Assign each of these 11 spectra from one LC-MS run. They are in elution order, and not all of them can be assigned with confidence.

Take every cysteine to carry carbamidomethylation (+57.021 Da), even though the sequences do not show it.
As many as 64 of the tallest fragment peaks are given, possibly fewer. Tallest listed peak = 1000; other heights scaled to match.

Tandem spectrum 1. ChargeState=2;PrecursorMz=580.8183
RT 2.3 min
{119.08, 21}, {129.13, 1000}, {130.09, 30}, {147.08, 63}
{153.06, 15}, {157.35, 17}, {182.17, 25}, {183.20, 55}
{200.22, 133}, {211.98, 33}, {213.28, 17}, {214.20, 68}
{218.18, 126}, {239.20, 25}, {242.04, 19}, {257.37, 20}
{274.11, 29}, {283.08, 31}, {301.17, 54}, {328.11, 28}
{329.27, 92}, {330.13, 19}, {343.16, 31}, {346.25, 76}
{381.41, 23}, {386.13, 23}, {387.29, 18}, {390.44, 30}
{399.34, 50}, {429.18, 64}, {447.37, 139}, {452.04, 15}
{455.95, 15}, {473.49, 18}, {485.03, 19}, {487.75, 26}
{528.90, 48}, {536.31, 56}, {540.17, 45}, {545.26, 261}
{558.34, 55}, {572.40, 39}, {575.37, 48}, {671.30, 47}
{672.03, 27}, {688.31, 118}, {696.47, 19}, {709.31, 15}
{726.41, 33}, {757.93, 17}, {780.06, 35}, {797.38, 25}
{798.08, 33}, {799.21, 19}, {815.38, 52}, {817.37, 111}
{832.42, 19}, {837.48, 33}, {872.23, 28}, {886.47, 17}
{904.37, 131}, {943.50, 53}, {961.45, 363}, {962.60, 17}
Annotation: 129.13 (y1-H2O), 147.08 (y1), 182.17 (b2-H2O), 183.20 (b2-NH3), 200.22 (b2), 218.18 (y2), 239.20 (b3-H2O), 328.11 (y3-H2O), 329.27 (y3-NH3), 346.25 (y3), 429.18 (y4-H2O), 447.37 (y4), 545.26 (y10²⁺), 575.37 (y5), 671.30 (y6-NH3), 688.31 (y6), 797.38 (b8-H2O), 815.38 (b8), 817.37 (y7), 904.37 (y8), 961.45 (y9), 962.60 (y9 isotope)
Suggested sequence: AKGSELQTQAK
Estimated confidence: very strong, 99%
Calculated mass: 1159.6197 Da | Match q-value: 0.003 | Residues the ladder does not order: none

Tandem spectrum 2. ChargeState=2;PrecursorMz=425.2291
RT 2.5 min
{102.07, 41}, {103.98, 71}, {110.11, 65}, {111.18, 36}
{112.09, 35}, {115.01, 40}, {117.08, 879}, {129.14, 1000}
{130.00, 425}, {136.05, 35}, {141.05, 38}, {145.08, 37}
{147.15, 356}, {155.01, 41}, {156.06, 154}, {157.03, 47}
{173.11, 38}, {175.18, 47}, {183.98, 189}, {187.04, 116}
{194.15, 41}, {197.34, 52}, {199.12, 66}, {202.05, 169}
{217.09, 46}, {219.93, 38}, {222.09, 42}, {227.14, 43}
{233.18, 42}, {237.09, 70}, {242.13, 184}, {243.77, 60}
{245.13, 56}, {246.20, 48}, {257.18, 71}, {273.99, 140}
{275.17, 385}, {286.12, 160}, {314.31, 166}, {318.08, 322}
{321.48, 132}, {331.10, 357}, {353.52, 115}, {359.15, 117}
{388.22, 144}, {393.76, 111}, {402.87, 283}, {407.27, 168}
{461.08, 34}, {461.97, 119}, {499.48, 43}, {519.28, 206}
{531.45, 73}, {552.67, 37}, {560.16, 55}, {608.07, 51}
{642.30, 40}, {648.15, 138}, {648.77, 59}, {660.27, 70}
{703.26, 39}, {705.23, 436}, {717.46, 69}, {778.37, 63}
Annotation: 103.98 (imm(M)), 129.14 (y1-H2O), 147.15 (y1), 183.98 (b2-H2O), 202.05 (b2), 257.18 (y2-H2O), 275.17 (y2), 331.10 (b3), 388.22 (y3), 519.28 (y4), 703.26 (b6)
Suggested sequence: SNEMIKK
Estimated confidence: strong, 95%
Calculated mass: 848.4426 Da | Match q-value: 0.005 | Residues the ladder does not order: S1-N2

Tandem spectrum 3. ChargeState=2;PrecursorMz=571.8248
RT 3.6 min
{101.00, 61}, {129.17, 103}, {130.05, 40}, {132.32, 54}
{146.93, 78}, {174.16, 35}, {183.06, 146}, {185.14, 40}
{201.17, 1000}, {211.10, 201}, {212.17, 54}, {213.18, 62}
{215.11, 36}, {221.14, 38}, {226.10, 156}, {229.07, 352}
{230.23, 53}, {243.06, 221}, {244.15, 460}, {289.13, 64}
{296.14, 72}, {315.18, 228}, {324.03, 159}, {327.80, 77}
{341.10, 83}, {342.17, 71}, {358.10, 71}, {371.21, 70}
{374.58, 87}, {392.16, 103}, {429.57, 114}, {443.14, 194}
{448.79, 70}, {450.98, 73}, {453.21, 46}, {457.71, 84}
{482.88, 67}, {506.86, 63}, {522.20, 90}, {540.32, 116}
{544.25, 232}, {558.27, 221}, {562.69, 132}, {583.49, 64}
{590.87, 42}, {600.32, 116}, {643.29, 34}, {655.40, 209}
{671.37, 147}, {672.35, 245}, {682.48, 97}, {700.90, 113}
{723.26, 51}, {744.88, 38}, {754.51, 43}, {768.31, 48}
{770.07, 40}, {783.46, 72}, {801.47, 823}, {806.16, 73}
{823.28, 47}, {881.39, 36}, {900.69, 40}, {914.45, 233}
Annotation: 146.93 (y1), 201.17 (a2), 211.10 (b2-H2O), 226.10 (y2-H2O), 229.07 (b2), 244.15 (y2), 315.18 (y3), 324.03 (b3-H2O), 342.17 (b3), 392.16 (y7-H2O²⁺), 443.14 (y4 or a4), 453.21 (b4-H2O), 457.71 (y8²⁺), 544.25 (y5), 562.69 (parent-H2O²⁺), 655.40 (y6-NH3), 672.35 (y6), 783.46 (y7-H2O), 801.47 (y7), 881.39 (b8-H2O), 914.45 (y8)
Suggested sequence: EVIEQTKAPK
Estimated confidence: very strong, 99%
Calculated mass: 1141.6343 Da | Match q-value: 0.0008 | Residues the ladder does not order: E1-V2, T6-K7

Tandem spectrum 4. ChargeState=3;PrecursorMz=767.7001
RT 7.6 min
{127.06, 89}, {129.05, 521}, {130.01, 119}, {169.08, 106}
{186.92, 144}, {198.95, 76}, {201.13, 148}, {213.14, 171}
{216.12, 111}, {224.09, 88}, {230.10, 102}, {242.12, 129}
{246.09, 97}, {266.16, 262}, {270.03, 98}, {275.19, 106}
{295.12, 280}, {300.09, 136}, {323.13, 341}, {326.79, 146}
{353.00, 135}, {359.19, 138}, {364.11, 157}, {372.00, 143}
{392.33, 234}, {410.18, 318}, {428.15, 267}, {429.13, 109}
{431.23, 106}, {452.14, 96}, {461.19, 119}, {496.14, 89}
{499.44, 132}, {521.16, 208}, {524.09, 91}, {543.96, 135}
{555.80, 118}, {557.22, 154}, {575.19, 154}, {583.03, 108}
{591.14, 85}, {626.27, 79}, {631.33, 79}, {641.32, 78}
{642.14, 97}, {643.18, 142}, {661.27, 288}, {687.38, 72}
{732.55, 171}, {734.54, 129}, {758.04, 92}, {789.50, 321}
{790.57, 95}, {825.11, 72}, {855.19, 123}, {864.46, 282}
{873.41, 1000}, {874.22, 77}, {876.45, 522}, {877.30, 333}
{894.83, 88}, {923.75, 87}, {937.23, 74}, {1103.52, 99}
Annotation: 129.05 (y1-H2O), 169.08 (b2-H2O), 186.92 (b2), 266.16 (b3-H2O), 275.19 (y2), 323.13 (b4-H2O), 410.18 (b5-H2O), 428.15 (b5), 461.19 (y4), 557.22 (b6), 626.27 (a7), 661.27 (y6), 732.55 (y7), 789.50 (y8), 790.57 (y8 isotope), 873.41 (y18²⁺), 876.45 (y9), 877.30 (y9 isotope), 937.23 (y19²⁺), 1103.52 (y12)
Suggested sequence: EGPGSEPDSQVDGGLSGASLGEKK
Estimated confidence: strong, 90%
Calculated mass: 2300.0768 Da | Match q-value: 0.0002 | Residues the ladder does not order: E1-G2, P3-S5, P7-D12, G13-L15, S19-L20, G21-E22

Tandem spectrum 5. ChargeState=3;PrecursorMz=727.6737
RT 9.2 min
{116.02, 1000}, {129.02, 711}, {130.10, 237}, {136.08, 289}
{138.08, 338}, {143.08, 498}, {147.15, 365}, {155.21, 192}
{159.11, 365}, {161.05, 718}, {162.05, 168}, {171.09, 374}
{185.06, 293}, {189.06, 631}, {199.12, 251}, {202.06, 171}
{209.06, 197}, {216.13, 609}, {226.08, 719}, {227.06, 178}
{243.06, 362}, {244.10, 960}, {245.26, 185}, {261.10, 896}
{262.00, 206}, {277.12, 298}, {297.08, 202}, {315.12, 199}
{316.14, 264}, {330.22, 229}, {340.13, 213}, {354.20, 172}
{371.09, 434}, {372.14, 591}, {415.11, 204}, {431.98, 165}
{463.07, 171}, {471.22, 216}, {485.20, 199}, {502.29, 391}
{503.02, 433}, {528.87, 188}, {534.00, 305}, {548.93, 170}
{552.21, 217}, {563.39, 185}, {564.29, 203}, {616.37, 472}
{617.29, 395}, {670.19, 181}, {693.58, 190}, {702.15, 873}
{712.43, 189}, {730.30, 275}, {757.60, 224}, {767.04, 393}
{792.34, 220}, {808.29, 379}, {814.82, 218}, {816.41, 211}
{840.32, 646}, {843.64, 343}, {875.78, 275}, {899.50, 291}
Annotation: 147.15 (y1), 159.11 (imm(W)), 161.05 (a2), 171.09 (b2-H2O), 189.06 (b2), 261.10 (y2), 415.11 (b4-NH3), 485.20 (b5-H2O or y4-NH3), 502.29 (y4), 548.93 (b9²⁺), 616.37 (y5), 712.43 (y6-NH3), 840.32 (b14²⁺ or y13²⁺)
Suggested sequence: STNEAMEWM[+15.9949]NNKLNLQNK
Estimated confidence: weak, 60%
Next best: STNEAM[+15.9949]EWMNNKLNLQNK - very weak, 30%
Positional isomers that this scan does not fully resolve.

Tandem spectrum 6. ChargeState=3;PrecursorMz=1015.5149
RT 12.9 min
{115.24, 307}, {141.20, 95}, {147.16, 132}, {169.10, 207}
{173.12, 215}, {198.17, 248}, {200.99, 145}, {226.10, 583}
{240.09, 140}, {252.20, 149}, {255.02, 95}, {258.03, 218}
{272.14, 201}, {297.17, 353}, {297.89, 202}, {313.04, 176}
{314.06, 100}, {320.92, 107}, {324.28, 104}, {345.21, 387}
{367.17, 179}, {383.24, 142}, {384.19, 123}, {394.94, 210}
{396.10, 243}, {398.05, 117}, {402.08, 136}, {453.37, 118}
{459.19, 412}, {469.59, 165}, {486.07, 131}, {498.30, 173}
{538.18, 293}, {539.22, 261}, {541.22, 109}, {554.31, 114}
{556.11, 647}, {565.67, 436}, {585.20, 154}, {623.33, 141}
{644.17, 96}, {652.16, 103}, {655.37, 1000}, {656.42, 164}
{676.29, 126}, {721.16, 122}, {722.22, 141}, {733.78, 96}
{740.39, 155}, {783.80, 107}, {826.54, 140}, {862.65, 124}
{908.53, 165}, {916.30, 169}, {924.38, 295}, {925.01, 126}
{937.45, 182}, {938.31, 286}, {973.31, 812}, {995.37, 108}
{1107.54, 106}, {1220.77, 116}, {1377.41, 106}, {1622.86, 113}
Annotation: 173.12 (a2 or y3²⁺), 200.99 (b2), 345.21 (y3), 367.17 (b4-H2O), 459.19 (y4), 554.31 (y11²⁺), 623.33 (b7-H2O), 655.37 (y6), 656.42 (y6 isotope), 740.39 (y14²⁺), 924.38 (y18²⁺), 937.45 (y9), 973.31 (y19²⁺), 1107.54 (y11), 1220.77 (y12)
Suggested sequence: SLSPQAGSDPCPPEAAVCLLGGPKPVNLGR
Estimated confidence: strong, 90%
Calculated mass: 3043.5219 Da | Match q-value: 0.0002 | Residues the ladder does not order: S1-L2, S3-C11, P13-A16, V17-C18, L20-G21, G22-K24, P25-V26, L28-R30

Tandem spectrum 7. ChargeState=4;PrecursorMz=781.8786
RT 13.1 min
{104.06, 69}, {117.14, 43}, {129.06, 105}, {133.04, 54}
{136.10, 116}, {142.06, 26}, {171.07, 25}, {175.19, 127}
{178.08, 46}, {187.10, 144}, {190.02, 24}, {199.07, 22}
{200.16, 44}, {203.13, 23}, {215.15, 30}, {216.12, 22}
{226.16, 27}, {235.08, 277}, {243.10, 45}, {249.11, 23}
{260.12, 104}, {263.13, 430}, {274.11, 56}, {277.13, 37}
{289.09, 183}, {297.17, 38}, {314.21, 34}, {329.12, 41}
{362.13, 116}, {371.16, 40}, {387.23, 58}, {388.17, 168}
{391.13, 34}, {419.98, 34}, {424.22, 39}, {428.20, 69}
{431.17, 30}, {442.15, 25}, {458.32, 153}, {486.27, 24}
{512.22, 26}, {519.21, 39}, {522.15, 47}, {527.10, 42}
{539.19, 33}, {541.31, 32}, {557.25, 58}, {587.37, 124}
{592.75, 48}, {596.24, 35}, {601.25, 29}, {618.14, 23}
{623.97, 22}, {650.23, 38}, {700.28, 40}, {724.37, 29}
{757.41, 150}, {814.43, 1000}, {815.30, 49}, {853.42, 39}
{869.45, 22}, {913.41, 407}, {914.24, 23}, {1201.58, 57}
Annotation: 104.06 (imm(M)), 129.06 (y1-H2O), 136.10 (imm(Y)), 200.16 (b2), 243.10 (y2-H2O), 329.12 (b3), 442.15 (b4), 557.25 (b5), 596.24 (y5), 724.37 (y6), 853.42 (y7), 869.45 (b8)
Suggested sequence: AKELDPTNMTYITNQAAVYFEKGDYNK
Estimated confidence: strong, 90%
Calculated mass: 3123.4859 Da | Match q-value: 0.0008 | Residues the ladder does not order: A1-K2, P6-N8, M9-F20, G23-K27

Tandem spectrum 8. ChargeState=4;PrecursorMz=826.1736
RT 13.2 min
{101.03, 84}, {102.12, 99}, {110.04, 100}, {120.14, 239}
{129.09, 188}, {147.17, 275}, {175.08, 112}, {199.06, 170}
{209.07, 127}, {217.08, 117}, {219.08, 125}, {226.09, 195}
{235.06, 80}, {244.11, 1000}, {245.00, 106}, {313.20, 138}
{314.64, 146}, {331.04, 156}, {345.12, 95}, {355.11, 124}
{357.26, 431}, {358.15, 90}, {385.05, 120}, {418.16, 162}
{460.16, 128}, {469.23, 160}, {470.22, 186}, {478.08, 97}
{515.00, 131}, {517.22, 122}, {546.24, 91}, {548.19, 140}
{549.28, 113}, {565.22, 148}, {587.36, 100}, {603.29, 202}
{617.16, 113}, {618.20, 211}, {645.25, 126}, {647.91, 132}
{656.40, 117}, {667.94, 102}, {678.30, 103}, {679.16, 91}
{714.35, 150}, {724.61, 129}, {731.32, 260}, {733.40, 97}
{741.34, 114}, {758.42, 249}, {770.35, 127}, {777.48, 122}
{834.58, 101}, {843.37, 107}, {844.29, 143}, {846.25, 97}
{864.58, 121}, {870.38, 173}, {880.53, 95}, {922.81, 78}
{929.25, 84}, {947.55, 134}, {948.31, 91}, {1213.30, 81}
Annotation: 110.04 (imm(H)), 120.14 (imm(F)), 129.09 (y1-H2O), 147.17 (y1), 226.09 (b2-H2O or y2-H2O), 244.11 (y2 or b2), 313.20 (b3-H2O), 331.04 (b3), 357.26 (y3), 358.15 (y3 isotope), 460.16 (b4), 470.22 (y4), 645.25 (b6), 714.35 (y6-NH3), 731.32 (y6), 741.34 (b7-NH3), 758.42 (b7), 834.58 (y16²⁺), 947.55 (y8)
Suggested sequence: DKSENALSGGQSSLFIHAGAPTVSSENFILPK
Estimated confidence: strong, 90%
Calculated mass: 3300.6626 Da | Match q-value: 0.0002 | Residues the ladder does not order: D1-S3, N5-A6, S8-I16, H17-S24, S25-E26, N27-F28, L30-P31

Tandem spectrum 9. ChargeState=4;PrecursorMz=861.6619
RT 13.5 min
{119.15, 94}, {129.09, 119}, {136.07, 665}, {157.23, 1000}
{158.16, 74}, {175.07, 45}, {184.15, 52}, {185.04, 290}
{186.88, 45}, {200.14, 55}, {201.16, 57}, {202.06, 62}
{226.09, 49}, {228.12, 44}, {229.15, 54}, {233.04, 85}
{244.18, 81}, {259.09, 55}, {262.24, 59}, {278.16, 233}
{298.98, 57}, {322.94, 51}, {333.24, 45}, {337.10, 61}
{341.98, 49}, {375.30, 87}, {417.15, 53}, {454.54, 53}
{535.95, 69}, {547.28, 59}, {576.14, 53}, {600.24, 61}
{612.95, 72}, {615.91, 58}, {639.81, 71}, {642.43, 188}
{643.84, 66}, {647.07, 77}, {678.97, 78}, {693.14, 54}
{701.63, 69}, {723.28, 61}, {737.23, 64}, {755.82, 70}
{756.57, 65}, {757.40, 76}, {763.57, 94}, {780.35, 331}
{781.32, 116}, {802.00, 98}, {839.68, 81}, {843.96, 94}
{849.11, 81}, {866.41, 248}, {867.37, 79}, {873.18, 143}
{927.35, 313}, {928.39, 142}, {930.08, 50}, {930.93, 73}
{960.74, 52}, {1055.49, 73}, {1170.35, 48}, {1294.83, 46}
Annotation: 136.07 (imm(Y)), 157.23 (a2 or y1-H2O), 175.07 (y1), 185.04 (b2), 244.18 (y2-H2O), 375.30 (y3), 642.43 (y11²⁺), 723.28 (y6), 755.82 (y13²⁺), 780.35 (y7), 781.32 (y7 isotope), 839.68 (b22³⁺), 849.11 (b8), 873.18 (y15²⁺), 927.35 (y8), 928.39 (y8 isotope), 930.08 (y16²⁺), 1055.49 (y9)
Suggested sequence: AIYNSGQDHVQNEENYAQVLDKFGSNFLSR
Estimated confidence: strong, 90%
Calculated mass: 3442.6178 Da | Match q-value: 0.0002 | Residues the ladder does not order: A1-I2, Y3-D8, H9-E14, Y16-A17, Q18-V19, L20-D21, S25-F27, L28-S29

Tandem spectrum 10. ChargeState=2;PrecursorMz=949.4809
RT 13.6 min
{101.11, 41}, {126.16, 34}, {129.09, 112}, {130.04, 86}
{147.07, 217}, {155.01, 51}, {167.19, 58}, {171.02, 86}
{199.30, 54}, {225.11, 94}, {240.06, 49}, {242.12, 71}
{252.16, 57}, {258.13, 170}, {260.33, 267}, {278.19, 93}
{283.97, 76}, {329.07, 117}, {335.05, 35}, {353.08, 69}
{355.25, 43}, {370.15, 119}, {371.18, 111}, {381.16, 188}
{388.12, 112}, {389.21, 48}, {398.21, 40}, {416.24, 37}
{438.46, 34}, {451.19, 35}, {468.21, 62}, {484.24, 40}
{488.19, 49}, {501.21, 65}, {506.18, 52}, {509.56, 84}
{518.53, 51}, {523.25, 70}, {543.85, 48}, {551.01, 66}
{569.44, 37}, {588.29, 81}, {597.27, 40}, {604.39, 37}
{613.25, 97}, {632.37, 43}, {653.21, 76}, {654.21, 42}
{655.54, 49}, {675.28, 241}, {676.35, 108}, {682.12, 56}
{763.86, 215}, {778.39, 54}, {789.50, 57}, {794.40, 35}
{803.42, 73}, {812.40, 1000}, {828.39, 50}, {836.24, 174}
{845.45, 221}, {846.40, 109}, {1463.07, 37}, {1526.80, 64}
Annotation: 129.09 (y1-H2O), 147.07 (y1), 242.12 (y2-H2O), 258.13 (b3-H2O), 260.33 (y2), 370.15 (y3-H2O), 388.12 (y3), 484.24 (y4-NH3), 501.21 (y4), 588.29 (y5), 613.25 (y11-H2O²⁺ or y11-NH3²⁺), 675.28 (y6), 676.35 (y6 isotope), 763.86 (y14²⁺), 812.40 (y15²⁺), 828.39 (y8-NH3), 845.45 (y8), 846.40 (y8 isotope)
Suggested sequence: SSTPPGESYFGLSSLQLK
Estimated confidence: very strong, 99%
Calculated mass: 1896.9469 Da | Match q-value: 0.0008 | Residues the ladder does not order: S1-T3, P5-F10, G11-L12

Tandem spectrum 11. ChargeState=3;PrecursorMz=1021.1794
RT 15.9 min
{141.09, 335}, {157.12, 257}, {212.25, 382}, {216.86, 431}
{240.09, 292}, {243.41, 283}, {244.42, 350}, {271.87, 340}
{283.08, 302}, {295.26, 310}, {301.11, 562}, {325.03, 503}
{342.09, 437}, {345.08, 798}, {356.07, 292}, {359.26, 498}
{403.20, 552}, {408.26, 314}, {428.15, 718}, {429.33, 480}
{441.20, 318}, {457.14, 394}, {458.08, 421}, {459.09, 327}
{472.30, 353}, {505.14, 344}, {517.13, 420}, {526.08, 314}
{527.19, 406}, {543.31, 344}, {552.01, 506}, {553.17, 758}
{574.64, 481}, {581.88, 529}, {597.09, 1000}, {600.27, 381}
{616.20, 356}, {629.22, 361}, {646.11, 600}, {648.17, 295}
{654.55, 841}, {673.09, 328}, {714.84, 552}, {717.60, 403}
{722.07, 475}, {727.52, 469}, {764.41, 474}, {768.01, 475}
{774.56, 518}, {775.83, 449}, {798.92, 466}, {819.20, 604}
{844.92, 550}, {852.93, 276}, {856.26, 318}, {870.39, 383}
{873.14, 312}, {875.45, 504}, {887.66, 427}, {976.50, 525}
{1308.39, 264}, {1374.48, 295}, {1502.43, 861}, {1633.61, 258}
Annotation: 141.09 (a2), 157.12 (y1-H2O), 283.08 (b3), 295.26 (y5²⁺), 345.08 (y3), 517.13 (b5), 616.20 (b6), 717.60 (y6), 774.56 (y7), 844.92 (b16²⁺), 875.45 (y8), 887.66 (y17²⁺), 976.50 (y9)
Suggested sequence: APNFSVNWTVGDSAIEVINATTGKDELGR
Estimated confidence: weak, 45%
Next best: APNFSVNWTVGDSALEVINATTGKDELGR - weak, 45%
The I/L forms fit the peaks equally well.

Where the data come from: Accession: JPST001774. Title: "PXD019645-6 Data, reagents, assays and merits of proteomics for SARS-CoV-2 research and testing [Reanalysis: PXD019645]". Cell line lysates digested to peptides, analysed on an Orbitrap Fusion Lumos; includes stable isotope labelled and PRM assays; these runs are reprocessed search results. Proteolysis: trypsin. MS instrument: Orbitrap Fusion Lumos. Fragments were measured at unit resolution, so match them within 0.5 m/z.